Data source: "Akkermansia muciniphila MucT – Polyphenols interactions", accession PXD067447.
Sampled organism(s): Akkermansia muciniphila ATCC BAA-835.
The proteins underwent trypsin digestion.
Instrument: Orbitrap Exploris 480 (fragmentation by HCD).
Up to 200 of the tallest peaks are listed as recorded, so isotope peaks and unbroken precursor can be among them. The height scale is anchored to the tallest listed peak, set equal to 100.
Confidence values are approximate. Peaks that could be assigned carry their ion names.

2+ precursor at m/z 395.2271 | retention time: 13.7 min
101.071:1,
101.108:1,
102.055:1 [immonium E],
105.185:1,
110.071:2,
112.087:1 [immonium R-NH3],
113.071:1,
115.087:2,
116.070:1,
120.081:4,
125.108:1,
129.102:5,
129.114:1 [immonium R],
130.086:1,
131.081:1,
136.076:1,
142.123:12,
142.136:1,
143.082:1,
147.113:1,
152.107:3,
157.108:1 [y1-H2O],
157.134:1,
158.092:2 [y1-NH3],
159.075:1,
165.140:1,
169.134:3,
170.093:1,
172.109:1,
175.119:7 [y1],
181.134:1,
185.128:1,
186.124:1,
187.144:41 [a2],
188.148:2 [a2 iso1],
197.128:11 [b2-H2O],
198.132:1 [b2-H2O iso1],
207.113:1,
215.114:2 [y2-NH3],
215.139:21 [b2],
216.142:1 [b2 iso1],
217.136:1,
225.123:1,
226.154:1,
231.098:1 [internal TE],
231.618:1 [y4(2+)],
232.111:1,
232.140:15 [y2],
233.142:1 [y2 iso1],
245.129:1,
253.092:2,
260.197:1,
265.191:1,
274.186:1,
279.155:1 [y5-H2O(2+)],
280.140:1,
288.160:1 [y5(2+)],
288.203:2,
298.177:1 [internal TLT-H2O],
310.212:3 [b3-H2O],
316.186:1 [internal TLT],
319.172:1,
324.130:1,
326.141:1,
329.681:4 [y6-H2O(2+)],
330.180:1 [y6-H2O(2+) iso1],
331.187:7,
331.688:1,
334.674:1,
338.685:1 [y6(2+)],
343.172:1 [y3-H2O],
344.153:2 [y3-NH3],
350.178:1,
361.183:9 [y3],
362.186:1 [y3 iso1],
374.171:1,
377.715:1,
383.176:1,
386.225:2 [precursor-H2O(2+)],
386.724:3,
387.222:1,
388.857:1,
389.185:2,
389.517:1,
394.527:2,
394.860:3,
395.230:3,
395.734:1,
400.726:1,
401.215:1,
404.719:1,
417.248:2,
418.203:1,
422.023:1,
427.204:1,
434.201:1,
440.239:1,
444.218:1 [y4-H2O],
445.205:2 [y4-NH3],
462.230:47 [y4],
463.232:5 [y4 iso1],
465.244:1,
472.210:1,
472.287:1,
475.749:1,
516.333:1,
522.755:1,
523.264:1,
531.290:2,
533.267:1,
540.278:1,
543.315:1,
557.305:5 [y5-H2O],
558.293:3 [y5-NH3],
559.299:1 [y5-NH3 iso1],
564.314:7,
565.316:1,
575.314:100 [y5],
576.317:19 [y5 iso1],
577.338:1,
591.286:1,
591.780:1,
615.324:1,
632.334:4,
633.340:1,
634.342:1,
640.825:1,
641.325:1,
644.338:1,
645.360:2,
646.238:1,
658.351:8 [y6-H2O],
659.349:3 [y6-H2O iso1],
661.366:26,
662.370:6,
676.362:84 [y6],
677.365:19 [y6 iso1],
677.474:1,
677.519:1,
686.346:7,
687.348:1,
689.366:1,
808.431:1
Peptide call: ITLTEGR
Confidence in the match: 99%
Alternatives: nothing close
Modifications: none
Chemical formula: C33H60N10O12
Bonds covered: 6 of 6
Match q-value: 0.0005
Protein: Outer membrane protein assembly factor BamA (Amuc_1053, B2UQZ4)
Organism: Akkermansia muciniphila
Measured neutral mass: 788.440 Da